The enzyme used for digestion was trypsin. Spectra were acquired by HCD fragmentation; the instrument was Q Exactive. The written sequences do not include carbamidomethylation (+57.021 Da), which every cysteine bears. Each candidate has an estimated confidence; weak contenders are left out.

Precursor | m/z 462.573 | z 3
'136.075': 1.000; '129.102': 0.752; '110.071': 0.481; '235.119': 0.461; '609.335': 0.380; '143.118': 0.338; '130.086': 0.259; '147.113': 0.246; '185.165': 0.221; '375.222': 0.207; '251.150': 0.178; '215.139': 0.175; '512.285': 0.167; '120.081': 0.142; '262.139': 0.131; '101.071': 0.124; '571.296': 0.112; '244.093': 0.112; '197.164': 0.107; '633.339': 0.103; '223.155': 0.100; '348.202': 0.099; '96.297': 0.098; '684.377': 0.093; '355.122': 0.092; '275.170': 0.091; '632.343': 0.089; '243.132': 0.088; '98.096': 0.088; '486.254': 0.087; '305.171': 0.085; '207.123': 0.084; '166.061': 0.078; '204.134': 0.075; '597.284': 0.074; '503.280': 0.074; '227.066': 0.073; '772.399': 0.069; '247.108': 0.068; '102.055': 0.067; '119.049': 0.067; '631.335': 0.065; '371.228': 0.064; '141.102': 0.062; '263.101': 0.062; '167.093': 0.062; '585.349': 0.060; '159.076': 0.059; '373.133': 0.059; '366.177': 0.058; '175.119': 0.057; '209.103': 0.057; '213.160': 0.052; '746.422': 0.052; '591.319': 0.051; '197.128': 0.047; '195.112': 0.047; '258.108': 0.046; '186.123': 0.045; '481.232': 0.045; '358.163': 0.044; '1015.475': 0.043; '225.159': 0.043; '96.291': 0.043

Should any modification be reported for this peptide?
No, nothing to report.

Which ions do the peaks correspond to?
[(147.113, "y1 +K"), (262.139, "y2 +D"), (375.222, "y3 +L"), (512.285, "y4 +H"), (609.335, "y5 +P"), (305.171, "y5++"), (772.399, "y6 +Y"), (1015.475, "y8 +DQ"), (371.228, "b3 +KLE"), (486.254, "b4 +D"), (129.102, "y1-H2O"), (130.086, "y1-NH3"), (591.319, "y5-H2O"), (225.159, "b2-NH3"), (235.119, "b4-NH3++"), (597.284, "b5-NH3"), (215.139, "internal LE-CO"), (223.155, "internal HL-CO"), (243.132, "internal LE"), (244.093, "internal DQ"), (251.150, "internal HL"), (348.202, "internal PHL"), (355.122, "internal EDQ-H2O"), (366.177, "internal HLD"), (373.133, "internal EDQ"), (101.071, "imm Q"), (102.055, "imm E"), (110.071, "imm H"), (136.075, "imm Y")]

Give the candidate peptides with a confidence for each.
KLEDQYPHLDK
Posterior probability: 99%
Alternative assignments: none

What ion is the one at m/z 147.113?
The signal at m/z 147.113 corresponds to y1, namely the last residue (K), charge 1+.